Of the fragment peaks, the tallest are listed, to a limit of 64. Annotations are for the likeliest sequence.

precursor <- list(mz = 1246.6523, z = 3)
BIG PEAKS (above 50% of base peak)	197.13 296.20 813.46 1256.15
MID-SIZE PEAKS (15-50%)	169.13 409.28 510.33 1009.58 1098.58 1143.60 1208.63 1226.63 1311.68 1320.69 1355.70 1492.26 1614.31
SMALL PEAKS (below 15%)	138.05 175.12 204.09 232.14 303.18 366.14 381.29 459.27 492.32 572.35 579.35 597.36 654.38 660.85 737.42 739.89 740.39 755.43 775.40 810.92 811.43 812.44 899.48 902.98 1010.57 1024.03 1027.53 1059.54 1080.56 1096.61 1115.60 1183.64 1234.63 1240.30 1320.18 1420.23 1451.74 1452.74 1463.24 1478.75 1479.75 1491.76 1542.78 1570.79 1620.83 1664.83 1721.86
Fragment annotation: a2 = 169.13, y1 = 175.12, b2 = 197.13, y2 = 232.14, b3 = 296.20, y3 = 303.18, a4 = 381.29, b4 = 409.28, y5 = 459.27, b5-H2O = 492.32, b5 = 510.33, y6 = 572.35, b6-H2O = 579.35, b6 = 597.36, b7 = 654.38, y14 2+ = 660.85, b8-H2O = 737.42, y16 2+ = 739.89, y16 2+ isotope = 740.39, b8 = 755.43, y17 2+ = 775.40, y18 2+ = 810.92, y18 2+ isotope = 811.43, b9 = 812.44, y9 = 813.46, b10 = 899.48, y20 2+ = 902.98, y11 = 1009.58, y22 2+ = 1024.03, b11 = 1027.53, y23 2+ = 1059.54, b12-H2O = 1080.56, y12 = 1096.61, b12 = 1098.58, y25 2+ = 1143.60, y13 = 1183.64, b13-H2O = 1208.63, b13 = 1226.63, parent-H2O 3+ = 1240.30, y27 2+ = 1256.15, y28-NH3 2+ = 1311.68, y28 2+ = 1320.18, y14 = 1320.69, y29 2+ = 1355.70, b15 = 1451.74, b15 isotope = 1452.74, y31 2+ = 1463.24, y16 = 1478.75, y16 isotope = 1479.75, y32 2+ = 1491.76, y32 2+ isotope = 1492.26, y34 2+ = 1570.79, y35 2+ = 1614.31, y18 = 1620.83, y36 2+ = 1664.83
Sequences that fit: {"PVVLTSGTGSQAQPQPAANQALAAGTHSSPVPGSIGVAGR at M+1": "fairly confident, 90%"}
Matched intensity: 93%; Bond coverage: 29 of 39; Species: Homo sapiens; Measured neutral mass: 3736.935 Da (M+1 peak)

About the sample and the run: The origin of the sample is Homo sapiens. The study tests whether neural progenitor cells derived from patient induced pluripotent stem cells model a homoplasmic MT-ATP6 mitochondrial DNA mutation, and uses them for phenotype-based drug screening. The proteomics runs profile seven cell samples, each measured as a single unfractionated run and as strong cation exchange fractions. The peptide ions were fragmented by HCD.